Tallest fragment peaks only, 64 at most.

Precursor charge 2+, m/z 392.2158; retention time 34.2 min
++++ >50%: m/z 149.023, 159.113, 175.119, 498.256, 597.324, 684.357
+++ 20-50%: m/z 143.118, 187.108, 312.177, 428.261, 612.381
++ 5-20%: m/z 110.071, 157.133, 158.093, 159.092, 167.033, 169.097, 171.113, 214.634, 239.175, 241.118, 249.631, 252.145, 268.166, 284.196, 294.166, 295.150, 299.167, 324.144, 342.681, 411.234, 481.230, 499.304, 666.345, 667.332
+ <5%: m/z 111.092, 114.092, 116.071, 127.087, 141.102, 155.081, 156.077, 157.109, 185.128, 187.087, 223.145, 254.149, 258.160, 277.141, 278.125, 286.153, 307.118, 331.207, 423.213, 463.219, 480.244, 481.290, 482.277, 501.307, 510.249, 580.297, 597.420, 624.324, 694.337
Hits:
* VSVWHR, 99%
PTMs: none; Calculated monoisotopic mass: 782.4188 Da; Intensity explained: 62%; Species: Homo sapiens; Precursor neutral mass: 782.417 Da
Peak identities: 498.26 [y3], 684.36 [y5], 175.12 [y1], 159.11 [a2], 597.32 [y4], 312.18 [y2], 187.11 [b2], 159.09 [immonium W], 324.14 [WH internal], 110.07 [immonium H], 342.68 [y5^2], 295.15 [y2-NH3], 481.23 [y3-NH3], 158.09 [y1-NH3], 299.17 [y4^2], 667.33 [y5-NH3], 169.10 [b2-H2O], 268.17 [b3-H2O], 666.35 [y5-H2O], 294.17 [y2-H2O], 258.16 [VW-CO internal], 157.11 [y1-H2O], 286.15 [VW internal], 423.21 [VWH internal], 580.30 [y4-NH3], 510.25 [SVWH internal], 480.24 [y3-H2O]

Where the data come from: The sample under study is from Homo sapiens. Fragmentation | HCD.